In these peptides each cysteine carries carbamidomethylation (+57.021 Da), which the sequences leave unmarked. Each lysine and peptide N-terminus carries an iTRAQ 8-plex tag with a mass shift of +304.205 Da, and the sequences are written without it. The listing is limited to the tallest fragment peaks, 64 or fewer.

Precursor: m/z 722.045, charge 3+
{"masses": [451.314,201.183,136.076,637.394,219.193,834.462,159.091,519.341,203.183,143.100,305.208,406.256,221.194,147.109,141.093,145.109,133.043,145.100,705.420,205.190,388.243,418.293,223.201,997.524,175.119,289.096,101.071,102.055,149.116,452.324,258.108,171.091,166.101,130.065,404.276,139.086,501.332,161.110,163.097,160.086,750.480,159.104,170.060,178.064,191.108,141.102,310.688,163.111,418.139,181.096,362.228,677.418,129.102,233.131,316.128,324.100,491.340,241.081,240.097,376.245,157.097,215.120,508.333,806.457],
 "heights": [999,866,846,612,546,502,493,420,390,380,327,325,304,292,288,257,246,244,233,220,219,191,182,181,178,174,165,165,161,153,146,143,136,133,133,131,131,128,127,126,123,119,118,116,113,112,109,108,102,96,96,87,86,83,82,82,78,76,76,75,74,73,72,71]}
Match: TIWEYCQEIWK [0.99]
Modified residues: only the fixed ones
Elemental formula: C87[13C]14H150N22[15N]2O26S
Calculated mass: 2163.1284 Da
Bond coverage: 8 of 10
Source protein: Alpha-1,4 glucan phosphorylase (MAE_20180, B0JXL3)
Measured neutral mass: 2163.113 Da
Order not fixed by the main ion series: C6-E8
Interpreted peaks: {"451.314": "y(1)", "136.076": "Y immonium", "637.394": "y(2)", "834.462": "b(4)", "159.091": "W immonium", "519.341": "b(2)", "305.208": "cleaved tag", "406.256": "b(1)", "133.043": "C(cam) immonium", "705.420": "b(3)", "997.524": "b(5)", "101.071": "Q immonium", "102.055": "E immonium", "501.332": "b(2)-H2O", "750.480": "y(3)", "310.688": "y(2)-NH3++", "418.139": "internal CQE", "677.418": "a(3)"}

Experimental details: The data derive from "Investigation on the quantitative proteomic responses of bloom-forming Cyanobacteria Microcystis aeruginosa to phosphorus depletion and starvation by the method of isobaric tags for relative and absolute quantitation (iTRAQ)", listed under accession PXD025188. Species of origin: Microcystis aeruginosa. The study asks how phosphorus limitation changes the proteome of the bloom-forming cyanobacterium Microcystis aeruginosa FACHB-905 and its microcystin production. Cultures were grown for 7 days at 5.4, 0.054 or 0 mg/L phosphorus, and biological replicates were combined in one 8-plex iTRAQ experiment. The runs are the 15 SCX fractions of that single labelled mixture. The sample: strain: FACHB-905; material: cells; medium: BG-11 with varied phosphorus; time: 7 days; mixed conditions: phosphorus 5.4 mg/L (2 replicates), 0.054 mg/L (3 replicates), 0 mg/L (3 replicates); fraction: SCX fraction 6. Protease for the digest: trypsin. How were the spectra acquired? On Q Exactive HF, using HCD.